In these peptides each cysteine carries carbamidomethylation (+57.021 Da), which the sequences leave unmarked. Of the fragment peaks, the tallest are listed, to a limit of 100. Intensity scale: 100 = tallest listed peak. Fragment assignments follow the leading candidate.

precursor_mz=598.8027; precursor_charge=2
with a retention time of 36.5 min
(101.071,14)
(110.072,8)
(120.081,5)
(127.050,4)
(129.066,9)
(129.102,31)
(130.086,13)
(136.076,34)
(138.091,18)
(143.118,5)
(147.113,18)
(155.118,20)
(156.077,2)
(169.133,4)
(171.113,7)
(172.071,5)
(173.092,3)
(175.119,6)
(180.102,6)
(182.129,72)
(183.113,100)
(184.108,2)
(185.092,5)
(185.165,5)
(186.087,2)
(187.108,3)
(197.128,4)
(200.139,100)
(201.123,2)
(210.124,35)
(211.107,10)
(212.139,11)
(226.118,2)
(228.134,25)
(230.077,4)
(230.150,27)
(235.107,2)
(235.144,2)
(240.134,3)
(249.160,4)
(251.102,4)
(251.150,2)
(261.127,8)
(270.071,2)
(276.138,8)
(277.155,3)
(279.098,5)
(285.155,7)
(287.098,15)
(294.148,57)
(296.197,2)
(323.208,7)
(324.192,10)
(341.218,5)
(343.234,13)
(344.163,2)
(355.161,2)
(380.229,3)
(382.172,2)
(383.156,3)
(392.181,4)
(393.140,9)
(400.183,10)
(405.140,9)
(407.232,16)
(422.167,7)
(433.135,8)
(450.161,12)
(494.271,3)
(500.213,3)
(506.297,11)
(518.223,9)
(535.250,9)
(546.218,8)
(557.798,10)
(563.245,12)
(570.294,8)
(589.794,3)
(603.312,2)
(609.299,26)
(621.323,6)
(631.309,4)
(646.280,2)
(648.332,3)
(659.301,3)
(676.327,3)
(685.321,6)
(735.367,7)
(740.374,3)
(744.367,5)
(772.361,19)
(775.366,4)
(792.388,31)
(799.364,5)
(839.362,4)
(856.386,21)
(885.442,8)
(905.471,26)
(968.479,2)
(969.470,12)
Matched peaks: y1 = 147.113, y2 = 294.148, y3 = 407.232, y4 = 570.294, y5 = 685.321, y6 = 799.364, y6 2+ = 400.183, y7 = 856.386, y8 = 969.470, b2 = 228.134, b3 = 341.218, y1-H2O = 129.102, y1-NH3 = 130.086, y2-CH4SO = 230.150, y2-H2O = 276.138, y3-CH4SO = 343.234, y4-CH4SO = 506.297, y5-CH4SO = 621.323, y6-CH4SO = 735.367, y7-CH4SO = 792.388, y7-NH3 = 839.362, y8-CH4SO = 905.471, b2-H2O = 210.124, b2-NH3 = 211.107, b3-H2O = 323.208, b3-NH3 = 324.192, b4-H2O = 380.229, b5-H2O = 494.271, b6-H2O = 609.299, b7-H2O = 772.361, b8-H2O = 885.442, a1 = 101.071, a2 = 200.139, precursor-H2O 2+ = 589.794, LG-CO internal = 143.118, LG internal = 171.113, GN internal = 172.071, ND internal = 230.077, YI-CO internal = 249.160, DY-CO internal = 251.102, IM[Oxidation] internal = 261.127, YI internal = 277.155, DY internal = 279.098, LGN internal = 285.155, GND internal = 287.098, DYI internal = 392.181, NDY internal = 393.140, GNDY internal = 450.161, Imm-Y = 136.076
Peptide candidates:
- QVLGNDYIM[Oxidation]K - very strong, 99%
Elemental formula: C52H85N13O17S
Bond coverage: 8 of 9
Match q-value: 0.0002
Neutral mass: 1195.591 Da

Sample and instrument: This one is from Synechococcus elongatus PCC 7942 = FACHB-805. Proteolytic enzyme: trypsin. Data acquired on Q Exactive.